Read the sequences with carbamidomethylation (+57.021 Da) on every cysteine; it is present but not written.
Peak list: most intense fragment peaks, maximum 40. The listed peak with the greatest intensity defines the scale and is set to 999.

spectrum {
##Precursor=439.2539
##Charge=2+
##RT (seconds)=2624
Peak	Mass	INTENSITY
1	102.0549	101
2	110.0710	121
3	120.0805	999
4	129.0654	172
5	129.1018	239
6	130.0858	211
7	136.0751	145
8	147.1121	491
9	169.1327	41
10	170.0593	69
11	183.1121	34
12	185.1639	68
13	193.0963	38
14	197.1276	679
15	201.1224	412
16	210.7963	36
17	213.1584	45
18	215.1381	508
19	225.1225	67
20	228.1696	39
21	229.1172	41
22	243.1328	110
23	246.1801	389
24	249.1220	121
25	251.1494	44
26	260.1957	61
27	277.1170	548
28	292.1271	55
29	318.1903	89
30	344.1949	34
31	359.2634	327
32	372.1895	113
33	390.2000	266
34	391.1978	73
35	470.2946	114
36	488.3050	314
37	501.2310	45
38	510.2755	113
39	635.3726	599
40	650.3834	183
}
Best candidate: no reliable match
Observed mass: 876.493 Da

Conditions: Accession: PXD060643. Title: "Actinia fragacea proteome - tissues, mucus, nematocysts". Derived from Actinia fragacea. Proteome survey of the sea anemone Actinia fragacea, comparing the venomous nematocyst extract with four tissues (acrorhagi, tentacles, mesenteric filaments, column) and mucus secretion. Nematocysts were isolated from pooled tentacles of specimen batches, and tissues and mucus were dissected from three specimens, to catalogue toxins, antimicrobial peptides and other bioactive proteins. The sample: extract: SDT buffer protein extract, trypsin digest. Enzyme used for proteolysis: trypsin. Mass spectrometer Q Exactive HF, fragmentation HCD.